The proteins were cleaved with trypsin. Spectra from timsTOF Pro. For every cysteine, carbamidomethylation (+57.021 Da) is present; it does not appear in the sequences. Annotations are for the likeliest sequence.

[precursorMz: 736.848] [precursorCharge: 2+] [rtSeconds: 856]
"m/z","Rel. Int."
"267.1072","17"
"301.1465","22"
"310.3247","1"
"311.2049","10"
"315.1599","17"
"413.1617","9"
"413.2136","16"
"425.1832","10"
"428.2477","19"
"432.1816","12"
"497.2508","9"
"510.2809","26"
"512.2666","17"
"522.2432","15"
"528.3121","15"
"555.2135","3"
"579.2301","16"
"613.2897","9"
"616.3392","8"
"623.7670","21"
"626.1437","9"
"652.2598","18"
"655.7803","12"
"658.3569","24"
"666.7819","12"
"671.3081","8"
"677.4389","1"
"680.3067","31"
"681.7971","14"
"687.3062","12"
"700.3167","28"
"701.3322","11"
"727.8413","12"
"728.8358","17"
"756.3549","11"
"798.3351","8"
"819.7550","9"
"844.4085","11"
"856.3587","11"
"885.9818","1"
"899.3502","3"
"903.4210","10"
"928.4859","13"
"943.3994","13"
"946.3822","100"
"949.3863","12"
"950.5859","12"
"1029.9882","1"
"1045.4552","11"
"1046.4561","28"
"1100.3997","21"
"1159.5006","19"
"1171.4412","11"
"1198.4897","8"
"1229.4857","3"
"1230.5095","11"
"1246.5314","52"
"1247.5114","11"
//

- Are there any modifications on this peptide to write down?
  No, none to report.

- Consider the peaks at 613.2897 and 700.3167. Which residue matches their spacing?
  Subtraction gives 87.0270, which matches the residue mass of serine (S) (87.0320).

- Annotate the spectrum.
  413.2136 = y3+ +HEK; 613.2897 = y5+ +EA; 700.3167 = y6+ +S; 946.3822 = y8+ +MD; 1045.4552 = y9+ +V; 1159.5006 = y10+ +N; 1246.5314 = y11+ +S; 623.7670 = y11++; 680.3067 = y12++ +L; 428.2477 = b4+; 658.3569 = b6+ +VM; 798.3351 = y7-NH3+; 1229.4857 = y11-NH3+; 671.3081 = y12-H2O++; 510.2809 = b5-NH3+; 756.3549 = b7-NH3+; 727.8413 = precursor-H2O++; 267.1072 = internal HE; 301.1465 = internal SNV

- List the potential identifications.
  ILSNVMDSEAHEK
Estimated confidence: 99%

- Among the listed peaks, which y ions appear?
  y3, y5, y6, y8, y9, y10, y11 and y12.

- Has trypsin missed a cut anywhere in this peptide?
  No, none.

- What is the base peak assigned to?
  m/z 946.3822, ion y8+, the last 8 residues (MDSEAHEK), charge 1+.